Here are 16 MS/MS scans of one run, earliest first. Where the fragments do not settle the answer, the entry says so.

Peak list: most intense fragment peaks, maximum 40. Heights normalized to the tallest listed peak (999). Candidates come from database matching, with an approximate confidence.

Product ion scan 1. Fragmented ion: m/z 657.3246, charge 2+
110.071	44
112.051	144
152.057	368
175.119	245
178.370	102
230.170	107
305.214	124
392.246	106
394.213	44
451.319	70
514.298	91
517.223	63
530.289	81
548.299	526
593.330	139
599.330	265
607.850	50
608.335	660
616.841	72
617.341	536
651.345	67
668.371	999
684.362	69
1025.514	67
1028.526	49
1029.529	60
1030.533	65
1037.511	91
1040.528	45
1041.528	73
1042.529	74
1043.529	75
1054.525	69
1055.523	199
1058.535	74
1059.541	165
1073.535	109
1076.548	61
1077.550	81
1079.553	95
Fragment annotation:
- y1, 175.119
- y4, 514.298
- y6, 668.371
- b1, 392.246
- y6-NH3, 651.345
- b3-H3PO4, 548.299
- parent-H3PO4(2+), 608.335
- whole tag, 305.214
Peptide matches:
1) (tmtpro)-SSS(ph)PGPIER (likely)
2) (tmtpro)-SS(ph)SPGPIER (unlikely)
Localization is not certain.
Species: Mus musculus

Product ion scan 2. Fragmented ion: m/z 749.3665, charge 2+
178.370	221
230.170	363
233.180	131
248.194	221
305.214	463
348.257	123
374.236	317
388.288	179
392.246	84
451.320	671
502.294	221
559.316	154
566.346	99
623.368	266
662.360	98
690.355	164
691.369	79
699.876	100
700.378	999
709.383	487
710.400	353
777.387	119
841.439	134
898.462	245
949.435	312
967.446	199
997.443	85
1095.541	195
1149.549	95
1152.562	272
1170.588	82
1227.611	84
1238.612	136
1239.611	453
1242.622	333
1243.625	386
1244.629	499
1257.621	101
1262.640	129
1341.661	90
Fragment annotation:
- y1, 451.320
- y2, 566.346
- y3, 623.368
- y4, 710.400
- y5, 841.439
- y6, 898.462
- b2-H3PO4, 502.294
- b3-H3PO4, 559.316
- b4-H3PO4, 690.355
- b5-H3PO4, 777.387
- b7-H3PO4, 949.435
- parent-H3PO4(2+), 700.378
- whole tag, 305.214
Peptide matches:
1) (tmtpro)-S(ph)QGMSGDK(tmtpro) (confident)
Formula: C46[13C]14H103N12[15N]4O23PS
Error: -0.5 ppm
Species: Mus musculus

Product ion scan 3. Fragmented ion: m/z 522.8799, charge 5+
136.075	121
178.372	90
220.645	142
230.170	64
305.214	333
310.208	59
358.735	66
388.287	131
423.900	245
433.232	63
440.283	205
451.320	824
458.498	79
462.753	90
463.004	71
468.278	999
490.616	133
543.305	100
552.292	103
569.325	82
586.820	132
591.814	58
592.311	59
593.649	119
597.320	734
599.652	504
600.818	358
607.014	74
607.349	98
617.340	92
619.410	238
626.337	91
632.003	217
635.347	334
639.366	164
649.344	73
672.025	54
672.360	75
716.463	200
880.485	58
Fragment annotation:
- y1, 451.320
- y3, 619.410
- y3(2+), 310.208
- y4, 716.463
- y4(2+), 358.735
- y12(3+), 672.025
- b1, 468.278
- b2, 597.320
- y5-H2O(2+), 433.232
- a1, 440.283
- a2, 569.325
- immonium Y, 136.075
- whole tag, 305.214
- y12(3+)+i, 672.360
Peptide matches:
1) (tmtpro)-YEPSDK(tmtpro)DRQS(ph)PPAK(tmtpro) (likely)
2) (tmtpro)-YEPS(ph)DK(tmtpro)DRQSPPAK(tmtpro) (unlikely)
Localization is not certain.
Species: Mus musculus

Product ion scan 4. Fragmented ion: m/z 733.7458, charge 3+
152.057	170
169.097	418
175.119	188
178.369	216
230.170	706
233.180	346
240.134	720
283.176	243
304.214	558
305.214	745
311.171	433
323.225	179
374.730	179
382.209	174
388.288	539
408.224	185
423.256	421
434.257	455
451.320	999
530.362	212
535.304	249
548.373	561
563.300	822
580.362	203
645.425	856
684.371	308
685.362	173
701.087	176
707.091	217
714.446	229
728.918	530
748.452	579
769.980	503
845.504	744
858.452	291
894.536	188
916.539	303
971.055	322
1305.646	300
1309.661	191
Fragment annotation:
- y1, 451.320
- y2, 548.373
- y3, 645.425
- b1, 434.257
- b2, 563.300
- b5, 858.452
- y2-H2O, 530.362
- y4-H3PO4, 714.446
- y9-H3PO4(2+), 769.980
- b8-H3PO4(2+), 728.918
- a2, 535.304
- parent-H3PO4(3+), 701.087
- whole tag, 305.214
Peptide matches:
1) (tmtpro)-EEPPTPK(tmtpro)S(ph)PPK(tmtpro) (confident)
Formula: C78[13C]21H163N16[15N]6O30P
Error: -0.6 ppm
Species: Mus musculus

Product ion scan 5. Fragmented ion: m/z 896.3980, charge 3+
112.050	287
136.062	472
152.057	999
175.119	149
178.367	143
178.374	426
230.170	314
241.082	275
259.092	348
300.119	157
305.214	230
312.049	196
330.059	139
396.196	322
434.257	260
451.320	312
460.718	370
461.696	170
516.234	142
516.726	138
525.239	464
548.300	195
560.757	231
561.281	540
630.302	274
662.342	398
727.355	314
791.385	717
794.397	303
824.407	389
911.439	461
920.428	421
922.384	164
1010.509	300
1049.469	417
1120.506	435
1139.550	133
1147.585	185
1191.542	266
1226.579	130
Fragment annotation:
- y1, 175.119
- y5, 561.281
- y8, 922.384
- y8(2+), 461.696
- b1, 434.257
- b2, 548.300
- b3, 662.342
- b4, 791.385
- b5, 920.428
- b6, 1049.469
- b7, 1120.506
- b8, 1191.542
- y6-H3PO4, 630.302
- y7-H3PO4, 727.355
- y8-H3PO4, 824.407
- y9-H3PO4, 911.439
- y10-H3PO4, 1010.509
- y11-H3PO4, 1139.550
- y12-H3PO4, 1226.579
- int EE-H2O, 241.082
- int EE, 259.092
- whole tag, 305.214
Peptide matches:
1) (tmtpro)-ENNEEEAAATSEVSPPS(ph)PMASR (confident)
Formula: C100[13C]7H173N28[15N]2O46PS
Error: -1.2 ppm
Species: Mus musculus

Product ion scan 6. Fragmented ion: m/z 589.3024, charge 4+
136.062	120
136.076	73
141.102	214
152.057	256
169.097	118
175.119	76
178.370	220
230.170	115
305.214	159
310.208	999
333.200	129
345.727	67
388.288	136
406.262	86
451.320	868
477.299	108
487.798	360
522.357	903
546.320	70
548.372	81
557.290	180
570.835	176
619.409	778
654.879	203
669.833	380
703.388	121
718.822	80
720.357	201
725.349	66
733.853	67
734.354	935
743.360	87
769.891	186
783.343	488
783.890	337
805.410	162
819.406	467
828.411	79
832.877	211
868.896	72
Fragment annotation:
- y1, 451.320
- y2, 522.357
- y3, 619.409
- y3(2+), 310.208
- y4(2+), 345.727
- b1, 406.262
- b2, 477.299
- b10(2+), 718.822
- b11(2+), 783.343
- b12(2+), 832.877
- b3-H3PO4, 546.320
- b10-H3PO4(2+), 669.833
- b11-H3PO4(2+), 734.354
- b12-H3PO4(2+), 783.890
- b13-H3PO4(2+), 819.406
- int AP-CO, 141.102
- int AP, 169.097
- whole tag, 305.214
Peptide matches:
1) (tmtpro)-TAS(ph)FSESRADEVAPAK(tmtpro) (likely)
2) (tmtpro)-TASFS(ph)ESRADEVAPAK(tmtpro) (unlikely)
3) (tmtpro)-TASFSES(ph)RADEVAPAK(tmtpro) (unlikely)
Localization is not certain.
Species: Mus musculus

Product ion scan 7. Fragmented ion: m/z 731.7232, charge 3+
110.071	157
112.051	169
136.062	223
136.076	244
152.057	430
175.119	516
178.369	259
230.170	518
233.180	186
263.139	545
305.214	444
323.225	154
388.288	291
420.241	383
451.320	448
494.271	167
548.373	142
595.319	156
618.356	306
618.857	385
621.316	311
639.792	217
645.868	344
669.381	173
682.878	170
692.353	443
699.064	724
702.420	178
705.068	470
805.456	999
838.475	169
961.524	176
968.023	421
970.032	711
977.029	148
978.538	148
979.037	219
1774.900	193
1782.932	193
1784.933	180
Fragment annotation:
- y1, 175.119
- y4, 494.271
- y5, 595.319
- y7, 805.456
- b1, 420.241
- b3, 621.316
- b4, 692.353
- y10-H3PO4(2+), 702.420
- y13-H3PO4(2+), 838.475
- b7-H3PO4(2+), 645.868
- parent-H3PO4(3+), 699.064
- immonium Y, 136.076
- whole tag, 305.214
Peptide matches:
1) (tmtpro)-DSNAPK(tmtpro)S(ph)PLTGYVR (confident)
Formula: C81[13C]14H156N21[15N]4O31P
Error: -0.5 ppm
Species: Mus musculus

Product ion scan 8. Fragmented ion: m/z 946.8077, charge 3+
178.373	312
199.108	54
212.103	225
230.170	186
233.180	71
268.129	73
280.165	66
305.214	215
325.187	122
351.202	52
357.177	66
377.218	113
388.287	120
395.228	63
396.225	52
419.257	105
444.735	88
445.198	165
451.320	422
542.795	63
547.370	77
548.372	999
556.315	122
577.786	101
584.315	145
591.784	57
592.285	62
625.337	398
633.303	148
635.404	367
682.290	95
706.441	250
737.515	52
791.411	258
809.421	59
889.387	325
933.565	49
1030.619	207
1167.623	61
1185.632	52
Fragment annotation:
- y1, 451.320
- y2, 548.372
- y3, 635.404
- y4, 706.441
- y6, 933.565
- y7, 1030.619
- b1, 419.257
- b2, 556.315
- b3-H3PO4, 625.337
- b5-H3PO4, 889.387
- b5-H3PO4(2+), 445.198
- b8-H3PO4(2+), 591.784
- b9-H2O(2+), 682.290
- int TP, 199.108
- int PN, 212.103
- int PNL, 325.187
- int PTSA, 357.177
- int PPVT, 395.228
- int APNL, 396.225
- whole tag, 305.214
- b8-H3PO4(2+)+i, 592.285
Peptide matches:
1) (tmtpro)-NHS(ph)PS(ph)PPVTPTSAAPNLASPK(tmtpro) (probable)
Formula: C106[13C]14H196N28[15N]4O42P2
Error: +0.1 ppm
Species: Mus musculus

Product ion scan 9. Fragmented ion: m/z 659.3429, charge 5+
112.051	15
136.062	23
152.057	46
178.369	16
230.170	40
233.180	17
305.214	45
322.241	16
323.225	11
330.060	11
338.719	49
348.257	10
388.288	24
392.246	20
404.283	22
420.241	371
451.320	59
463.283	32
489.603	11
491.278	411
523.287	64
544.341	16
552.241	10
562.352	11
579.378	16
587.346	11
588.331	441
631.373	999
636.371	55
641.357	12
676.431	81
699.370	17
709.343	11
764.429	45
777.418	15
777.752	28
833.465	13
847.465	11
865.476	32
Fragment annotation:
- y1, 451.320
- y2, 579.378
- y3, 676.431
- y3(2+), 338.719
- b1, 392.246
- b2, 523.287
- b3, 636.371
- b4, 764.429
- b5, 865.476
- y2-NH3, 562.352
- y10-H3PO4(2+), 833.465
- b5-H2O, 847.465
- whole tag, 305.214
Peptide matches:
1) (tmtpro)-SMLQTPPDQNLSGSK(tmtpro)S(ph)PC(cam)PQK(tmtpro) (likely)
2) (tmtpro)-SMLQTPPDQNLS(ph)GSK(tmtpro)SPC(cam)PQK(tmtpro) (unlikely)
3) (tmtpro)-SMLQTPPDQNLSGS(ph)K(tmtpro)SPC(cam)PQK(tmtpro) (unlikely)
Localization is not certain.
Species: Mus musculus

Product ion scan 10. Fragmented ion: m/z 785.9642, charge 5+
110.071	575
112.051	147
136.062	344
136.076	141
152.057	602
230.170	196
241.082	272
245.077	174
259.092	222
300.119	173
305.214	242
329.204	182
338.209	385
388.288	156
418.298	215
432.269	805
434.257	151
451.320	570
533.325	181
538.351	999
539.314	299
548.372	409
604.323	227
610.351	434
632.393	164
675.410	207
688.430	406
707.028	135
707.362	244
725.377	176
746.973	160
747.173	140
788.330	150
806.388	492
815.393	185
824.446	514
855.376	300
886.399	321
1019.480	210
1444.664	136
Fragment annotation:
- y1, 451.320
- y2, 538.351
- y3, 675.410
- y3(2+), 338.209
- y15(3+), 707.028
- b1, 418.298
- b4, 824.446
- y3-H2O(2+), 329.204
- b8-H3PO4(2+), 604.323
- b12-H3PO4(2+), 855.376
- immonium H, 110.071
- immonium Y, 136.076
- whole tag, 305.214
- y15(3+)+i, 707.362
Peptide matches:
1) (tmtpro)-LYQDTRGS(ph)YGS(ph)DPEEEEYRQQLAAHSK(tmtpro) (possible)
2) (tmtpro)-LYQDT(ph)RGSYGS(ph)DPEEEEYRQQLAAHSK(tmtpro) (unlikely)
3) (tmtpro)-LYQDTRGS(ph)YGSDPEEEEY(ph)RQQLAAHSK(tmtpro) (unlikely)
4) (tmtpro)-LYQDTRGS(ph)Y(ph)GSDPEEEEYRQQLAAHSK(tmtpro) (unlikely)
Localization is not certain.

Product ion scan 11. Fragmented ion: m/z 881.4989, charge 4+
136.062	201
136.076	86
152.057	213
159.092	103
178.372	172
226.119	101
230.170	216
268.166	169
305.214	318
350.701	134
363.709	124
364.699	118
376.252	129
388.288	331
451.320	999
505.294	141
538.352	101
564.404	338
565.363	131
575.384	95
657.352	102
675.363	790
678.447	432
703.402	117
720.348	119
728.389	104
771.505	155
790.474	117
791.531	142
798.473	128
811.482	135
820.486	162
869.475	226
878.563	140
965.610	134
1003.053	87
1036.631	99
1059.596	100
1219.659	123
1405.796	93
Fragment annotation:
- y1, 451.320
- y2, 564.404
- y3, 678.447
- y4, 791.531
- y5, 878.563
- y7, 1036.631
- y11, 1405.796
- y11(2+), 703.402
- b1, 376.252
- b2, 505.294
- b11(2+), 869.475
- b14(2+), 1003.053
- b15(2+), 1059.596
- b4-H3PO4, 675.363
- int PVA, 268.166
- int AAK(tmtpro), 575.384
- int PVAAK(tmtpro), 771.505
- whole tag, 305.214
Peptide matches:
1) (tmtpro)-AETS(ph)PPPVAAK(tmtpro)PVALPGSQGTSLNLK(tmtpro) (probable)
2) (tmtpro)-AET(ph)SPPPVAAK(tmtpro)PVALPGSQGTSLNLK(tmtpro) (unlikely)
Localization is not certain.
Formula: C136[13C]21H264N33[15N]6O48P
Error: -0.4 ppm
Species: Mus musculus

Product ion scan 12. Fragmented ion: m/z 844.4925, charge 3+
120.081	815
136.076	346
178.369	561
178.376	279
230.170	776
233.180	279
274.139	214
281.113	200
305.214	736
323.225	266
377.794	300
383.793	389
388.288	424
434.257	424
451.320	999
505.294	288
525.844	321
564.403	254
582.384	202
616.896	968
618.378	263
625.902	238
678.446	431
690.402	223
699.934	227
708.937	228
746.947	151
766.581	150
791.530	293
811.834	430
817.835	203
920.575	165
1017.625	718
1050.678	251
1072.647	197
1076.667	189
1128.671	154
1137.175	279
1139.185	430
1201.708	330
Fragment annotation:
- y1, 451.320
- y2, 564.403
- y3, 678.446
- y4, 791.530
- y5, 920.575
- y6, 1017.625
- y8, 1201.708
- b1, 434.257
- b2, 505.294
- b3, 618.378
- b4, 1050.678
- b4(2+), 525.844
- b5(2+), 582.384
- b6-H3PO4(2+), 616.896
- b8-H3PO4(2+), 708.937
- parent-H3PO4(3+), 811.834
- whole tag, 305.214
Peptide matches:
1) (tmtpro)-EALK(tmtpro)IS(ph)PSPELNLK(tmtpro) (probable)
Formula: C93[13C]21H195N20[15N]6O34P
Error: -1.4 ppm

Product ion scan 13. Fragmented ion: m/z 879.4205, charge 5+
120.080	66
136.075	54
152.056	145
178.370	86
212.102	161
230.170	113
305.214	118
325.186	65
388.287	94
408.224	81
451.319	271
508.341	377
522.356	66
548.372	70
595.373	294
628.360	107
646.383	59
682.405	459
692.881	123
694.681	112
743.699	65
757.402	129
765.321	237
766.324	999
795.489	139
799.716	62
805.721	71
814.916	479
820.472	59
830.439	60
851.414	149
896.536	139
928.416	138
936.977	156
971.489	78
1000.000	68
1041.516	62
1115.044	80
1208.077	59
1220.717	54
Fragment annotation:
- y1, 451.319
- y2, 508.341
- y3, 595.373
- y4, 682.405
- y5, 795.489
- y6, 896.536
- y9, 1220.717
- b6(2+), 628.360
- b7(2+), 692.881
- b8(2+), 757.402
- b9(2+), 814.916
- b11(2+), 936.977
- b12-H3PO4(2+), 971.489
- b13-H3PO4(2+), 1000.000
- b15-H3PO4(2+), 1115.044
- b17-H3PO4(2+), 1208.077
- int PN, 212.102
- int PNL, 325.186
- whole tag, 305.214
Peptide matches:
1) (tmtpro)-STSENK(tmtpro)EEDMLS(ph)GTEADAGC(cam)GLSDPNLTLSSGK(tmtpro) (probable)
Formula: C159[13C]21H298N41[15N]6O72PS2
Error: -3.3 ppm
Species: Mus musculus

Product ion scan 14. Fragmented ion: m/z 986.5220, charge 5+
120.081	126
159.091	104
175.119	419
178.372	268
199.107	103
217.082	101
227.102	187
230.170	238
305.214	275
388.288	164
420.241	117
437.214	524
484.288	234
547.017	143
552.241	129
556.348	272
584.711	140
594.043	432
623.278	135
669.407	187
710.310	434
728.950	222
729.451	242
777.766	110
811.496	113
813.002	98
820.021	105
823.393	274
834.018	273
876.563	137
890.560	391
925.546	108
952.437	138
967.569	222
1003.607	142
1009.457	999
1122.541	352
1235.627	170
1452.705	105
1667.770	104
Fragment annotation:
- y1, 175.119
- y3, 437.214
- y4, 552.241
- y5, 623.278
- y6, 710.310
- y7, 823.393
- y8, 952.437
- y9, 1009.457
- y10, 1122.541
- y11, 1235.627
- y15, 1667.770
- b1, 420.241
- b3, 967.569
- b3(2+), 484.288
- b5(2+), 728.950
- b7(2+), 834.018
- b7(3+), 556.348
- b8(2+), 890.560
- b8(3+), 594.043
- b10(2+), 1003.607
- b10(3+), 669.407
- int PE-CO, 199.107
- int SE, 217.082
- int PE, 227.102
- immonium F, 120.081
- whole tag, 305.214
- b5(2+)+i, 729.451
Peptide matches:
1) (tmtpro)-DK(tmtpro)DGK(tmtpro)PLLPEPEETSK(tmtpro)S(ph)LSESELIGELSADFDR (unlikely)
2) (tmtpro)-DK(tmtpro)DGK(tmtpro)PLLPEPEETS(ph)K(tmtpro)SLSESELIGELSADFDR (unlikely)
3) (tmtpro)-DK(tmtpro)DGK(tmtpro)PLLPEPEET(ph)SK(tmtpro)SLSESELIGELSADFDR (unlikely)
4) (tmtpro)-DK(tmtpro)DGK(tmtpro)PLLPEPEETSK(tmtpro)SLSES(ph)ELIGELSADFDR (unlikely)
Localization is not certain.
Species: Mus musculus

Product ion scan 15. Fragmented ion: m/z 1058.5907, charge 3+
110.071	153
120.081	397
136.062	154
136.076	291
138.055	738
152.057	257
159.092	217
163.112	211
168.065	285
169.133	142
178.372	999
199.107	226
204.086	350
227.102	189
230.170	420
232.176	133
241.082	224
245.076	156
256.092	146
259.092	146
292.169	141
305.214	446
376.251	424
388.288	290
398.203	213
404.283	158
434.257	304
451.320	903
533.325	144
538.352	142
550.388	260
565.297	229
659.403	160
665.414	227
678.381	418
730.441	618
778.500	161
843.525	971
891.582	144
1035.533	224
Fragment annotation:
- y1, 451.320
- y2, 550.388
- y3, 665.414
- y4, 778.500
- y5, 891.582
- b1, 376.251
- b4, 659.403
- b5, 730.441
- b6, 843.525
- int PTAQ, 398.203
- immonium F, 120.081
- immonium Y, 136.076
- whole tag, 305.214
Peptide matches:
1) (tmtpro)-APSVALPTAQVSTDSGYFSVLLDVK(tmtpro) (probable)
Formula: C132[13C]14H235N29[15N]4O44
Error: -0.4 ppm
Species: Mus musculus

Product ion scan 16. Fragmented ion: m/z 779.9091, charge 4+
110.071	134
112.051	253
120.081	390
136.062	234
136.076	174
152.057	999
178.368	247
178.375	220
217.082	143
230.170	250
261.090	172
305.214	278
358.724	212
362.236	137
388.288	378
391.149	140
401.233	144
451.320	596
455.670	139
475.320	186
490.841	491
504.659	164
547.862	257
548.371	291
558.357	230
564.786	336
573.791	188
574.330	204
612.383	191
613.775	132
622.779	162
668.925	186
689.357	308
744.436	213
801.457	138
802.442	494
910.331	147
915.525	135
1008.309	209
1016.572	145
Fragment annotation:
- y1, 451.320
- y3(2+), 490.841
- y4(2+), 547.862
- y5(2+), 612.383
- y6(2+), 668.925
- b1, 362.236
- b2, 475.320
- b3-H3PO4, 558.357
- b4-H3PO4, 744.436
- b5-H3PO4, 801.457
- immonium Y, 136.076
- whole tag, 305.214
Peptide matches:
1) (tmtpro)-GIT(ph)WGEDTLMEYLENPK(tmtpro)K(tmtpro) (confident)
Formula: C119[13C]21H222N25[15N]6O43PS
Error: -1.6 ppm
Species: Mus musculus

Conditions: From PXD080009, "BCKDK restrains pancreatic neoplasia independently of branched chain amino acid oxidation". The specimen is from Mus musculus. Mouse pancreas tissue from a KRAS G12D PanIN model was analysed to study the role of BCKDK and BCKDH complex loss in pancreatic neoplasia. Phosphopeptides were enriched and quantified with TMT 16-plex labelling. Sample conditions: material: pancreas tissue; extract: phosphopeptide enrichment (Fe-NTA). The enzyme used for digestion was trypsin. How were the spectra acquired? On Orbitrap Fusion Lumos, using HCD.